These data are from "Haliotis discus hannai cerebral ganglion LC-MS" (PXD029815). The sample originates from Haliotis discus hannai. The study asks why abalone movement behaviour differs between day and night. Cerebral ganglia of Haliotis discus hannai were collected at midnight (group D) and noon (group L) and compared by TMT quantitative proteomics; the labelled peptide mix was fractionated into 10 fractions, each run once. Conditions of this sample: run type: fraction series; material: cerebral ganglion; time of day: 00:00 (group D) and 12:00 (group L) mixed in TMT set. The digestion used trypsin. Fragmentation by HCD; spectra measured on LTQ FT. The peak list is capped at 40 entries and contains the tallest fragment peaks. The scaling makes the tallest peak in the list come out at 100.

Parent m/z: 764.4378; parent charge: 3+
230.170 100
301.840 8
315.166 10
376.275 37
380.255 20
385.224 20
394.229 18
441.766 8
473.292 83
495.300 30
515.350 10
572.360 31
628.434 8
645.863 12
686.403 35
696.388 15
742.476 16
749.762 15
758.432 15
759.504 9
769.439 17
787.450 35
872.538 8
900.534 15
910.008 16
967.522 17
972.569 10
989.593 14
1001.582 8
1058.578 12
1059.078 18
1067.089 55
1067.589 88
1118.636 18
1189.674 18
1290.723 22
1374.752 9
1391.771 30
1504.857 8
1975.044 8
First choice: K[TMT6plex]DVNTLTTAETENLRK[TMT6plex], low / [TMT6plex]-KDVNTLTTAETENLRK[TMT6plex], low
These differ only in where the modification sits.
Peak annotations, taking the likeliest candidate: 230.170 is cleaved tag | 473.292 is b2 | 376.275 is y1 | 686.403 is b4 | 787.450 is b5 | 572.360 is b3 | 1391.771 is y10 | 495.300 is y6²⁺ | 1290.723 is y9 | 380.255 is y4²⁺ | 385.224 is b5-H2O²⁺ | 394.229 is b5²⁺ | 1118.636 is y7 | 1189.674 is y8 | 769.439 is b5-H2O | 967.522 is y15²⁺ | 910.008 is y14²⁺ | 742.476 is y4-NH3 | 900.534 is b6 | 758.432 is parent-H2O³⁺ | 696.388 is y10²⁺ | 989.593 is y6 | 645.863 is y9²⁺ | 515.350 is y2-NH3 | 972.569 is y6-NH3 | 315.166 is internal-VNT | 759.504 is y4 | 1374.752 is y10-NH3 | 872.538 is a6 | 1504.857 is y11 | 1001.582 is b7 | 441.766 is b6-H2O²⁺ | 628.434 is y3-NH3